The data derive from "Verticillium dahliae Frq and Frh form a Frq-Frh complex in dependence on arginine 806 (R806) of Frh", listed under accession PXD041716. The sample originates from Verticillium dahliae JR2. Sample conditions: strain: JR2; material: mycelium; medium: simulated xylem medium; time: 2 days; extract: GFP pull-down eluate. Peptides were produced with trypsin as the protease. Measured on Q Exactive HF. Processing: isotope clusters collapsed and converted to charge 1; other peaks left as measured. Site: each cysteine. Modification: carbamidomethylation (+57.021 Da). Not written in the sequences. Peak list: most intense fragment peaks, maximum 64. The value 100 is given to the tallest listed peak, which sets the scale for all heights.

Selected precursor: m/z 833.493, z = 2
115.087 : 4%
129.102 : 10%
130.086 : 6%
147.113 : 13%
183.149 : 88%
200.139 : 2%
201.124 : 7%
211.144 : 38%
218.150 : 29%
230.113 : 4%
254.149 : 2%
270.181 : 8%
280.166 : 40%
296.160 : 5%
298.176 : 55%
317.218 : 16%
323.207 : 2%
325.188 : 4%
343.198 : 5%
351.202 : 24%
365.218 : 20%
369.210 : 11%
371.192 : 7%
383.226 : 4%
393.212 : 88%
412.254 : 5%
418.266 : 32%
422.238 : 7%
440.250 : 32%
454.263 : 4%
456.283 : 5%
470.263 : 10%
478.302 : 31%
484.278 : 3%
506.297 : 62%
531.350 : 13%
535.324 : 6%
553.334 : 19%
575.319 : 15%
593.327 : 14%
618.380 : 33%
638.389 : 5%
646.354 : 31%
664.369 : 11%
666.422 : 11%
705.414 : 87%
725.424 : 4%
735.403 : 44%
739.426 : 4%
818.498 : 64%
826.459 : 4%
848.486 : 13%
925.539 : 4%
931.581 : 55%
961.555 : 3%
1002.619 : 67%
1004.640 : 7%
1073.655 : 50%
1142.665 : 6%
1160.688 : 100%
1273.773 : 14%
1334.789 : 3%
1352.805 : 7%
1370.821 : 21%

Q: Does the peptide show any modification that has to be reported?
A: Yes. To report: cyclisation to pyroglutamate on the N-terminus.

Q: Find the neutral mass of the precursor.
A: The calculation (m/z − 1.00728) × 2 returns 1664.971 Da.

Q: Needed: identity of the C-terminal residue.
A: K = lysine.

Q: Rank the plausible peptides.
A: [-17.0265]-QALPLSAALLSSLTVAK [99%]

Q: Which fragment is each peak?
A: y1-H2O at 129.10, y1-NH3 at 130.09, y1 at 147.11, internal LP-CO at 183.15, y2-H2O at 200.14, y2-NH3 at 201.12, internal LP at 211.14, y2 at 218.15, internal SAA at 230.11, internal PLS-H2O at 280.17, b3 at 296.16, internal PLS at 298.18, y3 at 317.22, internal LSAA at 343.20, a4 at 365.22, internal PLSA at 369.21, b4 at 393.21, y4 at 418.27, internal PLSAA at 440.25, a5 at 478.30, b5 at 506.30, y5 at 531.35, internal PLSAAL at 553.33, b6-H2O at 575.32, b6 at 593.33, y6 at 618.38, b7-H2O at 646.35, b7 at 664.37, y7 at 705.41, b8 at 735.40, y8 at 818.50, b9 at 848.49, y9 at 931.58, y10 at 1002.62, y11 at 1073.66, y12 at 1160.69, y13 at 1273.77, y14-H2O at 1352.81, y14 at 1370.82

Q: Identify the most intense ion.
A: At m/z 1160.688 the ion is y12, which denotes the last 12 residues (SAALLSSLTVAK), charge 1+.

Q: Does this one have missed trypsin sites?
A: There are none.